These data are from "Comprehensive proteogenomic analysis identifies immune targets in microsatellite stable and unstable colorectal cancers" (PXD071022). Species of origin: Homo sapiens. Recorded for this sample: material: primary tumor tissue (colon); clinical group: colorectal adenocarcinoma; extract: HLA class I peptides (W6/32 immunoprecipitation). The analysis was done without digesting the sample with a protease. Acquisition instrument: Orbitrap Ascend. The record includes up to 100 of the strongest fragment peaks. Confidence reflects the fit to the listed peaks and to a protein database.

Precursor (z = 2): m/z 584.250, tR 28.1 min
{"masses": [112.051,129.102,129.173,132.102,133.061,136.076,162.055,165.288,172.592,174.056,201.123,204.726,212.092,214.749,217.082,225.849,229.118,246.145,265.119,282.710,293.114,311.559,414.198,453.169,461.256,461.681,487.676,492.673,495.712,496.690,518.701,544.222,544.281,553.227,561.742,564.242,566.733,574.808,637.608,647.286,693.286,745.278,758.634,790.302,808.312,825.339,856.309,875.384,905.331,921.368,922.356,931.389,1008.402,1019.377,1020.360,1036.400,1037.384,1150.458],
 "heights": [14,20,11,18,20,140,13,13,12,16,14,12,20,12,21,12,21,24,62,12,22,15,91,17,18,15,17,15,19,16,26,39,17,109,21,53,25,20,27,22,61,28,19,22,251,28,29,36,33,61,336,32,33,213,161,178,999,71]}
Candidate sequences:
  YERDEDNNL, probability 0.99
Chemical formula: C47H70N14O21
Calculated mass: 1166.4840 Da
Bond coverage: 6 of 8
Order taken from the database: Y1-E2, R3-D4
Matched peaks: 922.36 [b7] | 808.31 [b6] | 1019.38 [b8-17] | 1036.40 [b8] | 136.08 [imm(Y)] | 265.12 [a2] | 693.29 [b5] | 564.24 [b4] | 875.38 [y7] | 1008.40 [a8] | 905.33 [b7-17] | 518.70 [b8^2] | 246.15 [y2] | 293.11 [b2] | 790.30 [b6-18] | 229.12 [y2-17] | 132.10 [y1] | 453.17 [b7-17^2] | 461.68 [b7^2]